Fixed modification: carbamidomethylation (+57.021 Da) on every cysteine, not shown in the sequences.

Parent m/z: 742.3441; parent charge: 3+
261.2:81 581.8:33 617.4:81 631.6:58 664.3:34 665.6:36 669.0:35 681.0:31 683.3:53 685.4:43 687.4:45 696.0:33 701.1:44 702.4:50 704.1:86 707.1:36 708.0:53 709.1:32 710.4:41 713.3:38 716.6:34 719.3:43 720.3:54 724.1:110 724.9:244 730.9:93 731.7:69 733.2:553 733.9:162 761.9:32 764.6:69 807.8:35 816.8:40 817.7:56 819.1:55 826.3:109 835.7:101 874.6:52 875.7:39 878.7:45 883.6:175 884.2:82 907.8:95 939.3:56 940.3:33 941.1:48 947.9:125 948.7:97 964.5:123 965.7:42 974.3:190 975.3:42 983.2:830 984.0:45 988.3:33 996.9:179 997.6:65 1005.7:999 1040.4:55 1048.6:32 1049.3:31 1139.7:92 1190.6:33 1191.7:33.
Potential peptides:
1) SQDEDEDTKNVEAFLKDNK [0.99]
Calculated mass: 2224.0131 Da
Precursor mass error: -1.2 ppm
Matched intensity: 48%
Bond coverage: 11 of 18
Observed mass: 2224.010 Da
Order not fixed by the main ion series: S1-Q2, E6-K9, L15-D17, N18-K19
Identified fragments:
y17 2+	1005.7
b17 2+	983.2
b17-H2O 2+ or b17-NH3 2+	974.3
y15 2+	883.6
y16 2+	947.9
y8	964.5
y14 2+	826.3
y7	835.7
y12 2+ or b6	704.1
y2	261.2
y5	617.4
y6	764.6
y8 13C	965.7
b10 2+	581.8
b9	1048.6

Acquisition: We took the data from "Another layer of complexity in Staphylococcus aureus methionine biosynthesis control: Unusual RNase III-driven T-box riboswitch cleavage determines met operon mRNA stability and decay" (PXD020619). Organism: Staphylococcus aureus subsp. aureus str. Newman. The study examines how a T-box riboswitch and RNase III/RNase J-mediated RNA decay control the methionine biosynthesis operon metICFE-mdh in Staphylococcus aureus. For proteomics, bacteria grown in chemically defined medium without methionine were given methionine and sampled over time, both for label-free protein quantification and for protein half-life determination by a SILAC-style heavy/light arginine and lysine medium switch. The sample: strain: Newman; material: cells; medium: chemically defined medium without methionine; treatment: methionine addition after methionine deprivation; dose: 10 mM methionine; time: 240 min after methionine addition; method: Orbitrap Elite, label-free. The peptides result from digestion with trypsin. Fragmented by CID. Fragment tolerance: 0.5 m/z.